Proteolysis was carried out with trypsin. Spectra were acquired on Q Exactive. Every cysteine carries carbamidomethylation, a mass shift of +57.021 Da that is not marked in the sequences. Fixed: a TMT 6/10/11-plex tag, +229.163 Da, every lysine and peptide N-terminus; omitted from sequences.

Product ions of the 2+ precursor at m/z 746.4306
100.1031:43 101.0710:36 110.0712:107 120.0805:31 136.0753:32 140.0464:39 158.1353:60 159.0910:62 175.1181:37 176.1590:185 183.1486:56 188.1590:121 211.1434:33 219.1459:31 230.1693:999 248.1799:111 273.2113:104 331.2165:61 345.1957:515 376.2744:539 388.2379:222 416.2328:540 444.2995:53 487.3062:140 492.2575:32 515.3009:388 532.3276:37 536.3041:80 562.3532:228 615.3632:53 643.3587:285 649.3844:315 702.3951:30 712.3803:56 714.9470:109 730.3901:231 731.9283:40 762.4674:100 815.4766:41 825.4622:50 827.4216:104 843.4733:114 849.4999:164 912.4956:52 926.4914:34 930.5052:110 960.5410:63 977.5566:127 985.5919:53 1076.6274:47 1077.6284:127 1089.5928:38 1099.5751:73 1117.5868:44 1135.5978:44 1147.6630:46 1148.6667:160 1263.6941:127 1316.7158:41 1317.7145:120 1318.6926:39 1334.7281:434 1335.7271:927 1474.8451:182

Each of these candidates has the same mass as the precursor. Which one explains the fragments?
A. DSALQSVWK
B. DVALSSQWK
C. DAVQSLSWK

Answer: C (DAVQSLSWK). The matched b and y ions number 5 for A, 7 for B and 15 for C.

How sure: almost certain
Peak labels:
* 376.2744 = y1
* 562.3532 = y2
* 649.3844 = y3
* 762.4674 = y4
* 849.4999 = y5
* 977.5566 = y6
* 1076.6274 = y7
* 1147.6630 = y8
* 345.1957 = b1
* 416.2328 = b2
* 515.3009 = b3
* 643.3587 = b4
* 730.3901 = b5
* 843.4733 = b6
* 930.5052 = b7
* 712.3803 = b5-H2O
* 825.4622 = b6-H2O
* 912.4956 = b7-H2O
* 388.2379 = a2
* 487.3062 = a3
* 615.3632 = a4
* 702.3951 = a5
* 815.4766 = a6
* 101.0710 = imm Q
* 159.0910 = imm W
* 230.1693 = cleaved tag